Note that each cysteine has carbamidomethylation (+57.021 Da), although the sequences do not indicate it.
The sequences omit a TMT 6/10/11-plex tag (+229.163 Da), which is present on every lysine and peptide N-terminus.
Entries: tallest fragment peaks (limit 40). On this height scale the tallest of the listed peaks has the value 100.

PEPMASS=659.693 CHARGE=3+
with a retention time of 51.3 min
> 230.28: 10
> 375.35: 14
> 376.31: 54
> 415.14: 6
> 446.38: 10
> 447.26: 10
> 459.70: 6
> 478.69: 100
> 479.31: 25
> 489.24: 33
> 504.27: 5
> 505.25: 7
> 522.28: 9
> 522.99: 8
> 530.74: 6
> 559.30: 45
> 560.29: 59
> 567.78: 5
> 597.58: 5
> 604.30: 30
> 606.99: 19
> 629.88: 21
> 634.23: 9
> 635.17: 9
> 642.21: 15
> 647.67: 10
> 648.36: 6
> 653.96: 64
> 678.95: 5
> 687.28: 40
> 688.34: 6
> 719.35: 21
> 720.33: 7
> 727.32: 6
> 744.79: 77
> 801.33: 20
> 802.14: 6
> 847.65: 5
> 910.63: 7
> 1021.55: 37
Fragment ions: 376.31: y1 | 478.69: b7^2+ | 489.24: y2 | 522.28: b8^2+ | 604.30: y3 | 629.88: b10^2+ | 653.96: prec-18^3+ | 687.28: b11^2+ | 719.35: y4 | 720.33: y4 13C | 744.79: b12^2+ | 801.33: b13^2+ | 847.65: y5 | 1021.55: y7
Likeliest peptide: RGGEVLDSSQDDIK - 0.99
Modifications: only the fixed ones; Theoretical neutral mass: 1976.0580 Da; Cleavages seen: 7 of 13; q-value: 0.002; Protein match: ATP-dependent clpX-like chaperone, mitochondrial (Clpx, Q9JHS4); Species: Mus musculus

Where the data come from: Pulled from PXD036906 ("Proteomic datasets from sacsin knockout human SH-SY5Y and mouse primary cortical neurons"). Source species: Mus musculus. Peptides were produced with trypsin as the protease. Which fragmentation method? CID. Fragment m/z values are accurate only to about 0.5.